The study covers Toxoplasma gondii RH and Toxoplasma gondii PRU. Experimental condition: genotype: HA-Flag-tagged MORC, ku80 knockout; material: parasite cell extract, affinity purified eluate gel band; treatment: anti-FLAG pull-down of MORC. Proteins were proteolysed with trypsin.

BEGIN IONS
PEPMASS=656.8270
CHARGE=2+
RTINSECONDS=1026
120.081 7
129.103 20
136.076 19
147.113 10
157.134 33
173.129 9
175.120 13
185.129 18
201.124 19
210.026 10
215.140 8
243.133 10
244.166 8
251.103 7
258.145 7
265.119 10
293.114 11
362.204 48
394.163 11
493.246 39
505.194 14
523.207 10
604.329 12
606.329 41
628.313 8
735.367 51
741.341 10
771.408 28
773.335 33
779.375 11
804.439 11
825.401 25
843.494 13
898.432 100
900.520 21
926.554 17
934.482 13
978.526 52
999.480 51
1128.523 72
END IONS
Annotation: {"147.113": "y1 +K", "362.204": "y3 +SQ", "493.246": "y4 +M", "606.329": "y5 +L", "735.367": "y6 +E", "898.432": "y7 +Y", "999.480": "y8 +T", "1128.523": "y9 +E", "185.129": "b2 +AI", "129.103": "y1-H2O", "258.145": "y2-NH3", "157.134": "a2", "215.140": "int IE-CO", "243.133": "int IE", "265.119": "int TY", "293.114": "int YE", "394.163": "int ETY", "523.207": "int ETYE", "136.076": "immonium Y"}
Shortlist: {"AIETYELMSQK": "99%"}
PTMs: none
Explained intensity: 62%
Cleavages seen: 8 of 10
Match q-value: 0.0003
Protein match: Ribonucleoside-diphosphate reductase (BN1205_013310, B9PYC5)
Location: 243-253
Taxon: Toxoplasma gondii
Measured neutral mass: 1311.639 Da
Order not shown by the fragments: A1-I2, S9-Q10